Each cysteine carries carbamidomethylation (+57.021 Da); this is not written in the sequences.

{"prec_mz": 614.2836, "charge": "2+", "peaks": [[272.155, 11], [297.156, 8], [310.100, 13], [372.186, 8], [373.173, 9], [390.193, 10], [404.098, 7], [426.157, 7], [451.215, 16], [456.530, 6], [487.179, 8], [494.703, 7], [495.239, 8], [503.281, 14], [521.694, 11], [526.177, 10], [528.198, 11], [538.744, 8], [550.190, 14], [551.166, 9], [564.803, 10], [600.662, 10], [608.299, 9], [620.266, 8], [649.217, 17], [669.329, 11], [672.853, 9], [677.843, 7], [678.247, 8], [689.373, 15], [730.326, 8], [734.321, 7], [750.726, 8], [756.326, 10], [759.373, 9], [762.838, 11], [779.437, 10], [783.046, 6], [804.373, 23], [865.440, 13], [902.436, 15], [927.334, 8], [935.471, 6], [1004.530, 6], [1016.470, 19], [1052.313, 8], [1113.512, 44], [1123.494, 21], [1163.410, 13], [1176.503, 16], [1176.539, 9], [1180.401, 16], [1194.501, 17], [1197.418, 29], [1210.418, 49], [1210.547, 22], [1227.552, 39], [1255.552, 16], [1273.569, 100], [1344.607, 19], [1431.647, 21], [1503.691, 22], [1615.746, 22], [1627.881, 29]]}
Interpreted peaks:
ion	m/z
y3 +QDK	390.19
y4 +L	503.28
y5 +W	689.37
y6 +D	804.37
y7++ +P	451.22
y8 +D	1016.47
y9 +P	1113.51
y3-H2O	372.19
y3-NH3	373.17
b3-NH3	310.10
parent	1227.55
Plausible peptides: {"NPDPDWLQDK": "99%"}
Mods: none | Molecular formula: C54H78N14O19 | Mass error: -3.4 ppm | Explained intensity: 22% | Cleavages seen: 7 of 9 | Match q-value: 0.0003 | Protein: Dynein axonemal heavy chain 12 (Dnah12, Q3V0Q1) | Residues: 2377-2386 | Protein's organism: Mus musculus | Stretches of unproven order: Q8-K10

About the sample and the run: In terms of species, the sample is from Mus musculus. Experimental condition: material: sperm from caudal epididymis; time: 8 weeks old; multiplexed genotypes: Tmem232 knockout and wild type. Peptides were generated by digestion with trypsin. The data come from timsTOF Pro. These are deconvoluted peaks, so an ion of higher charge, the precursor included, can appear at its 1+ m/z.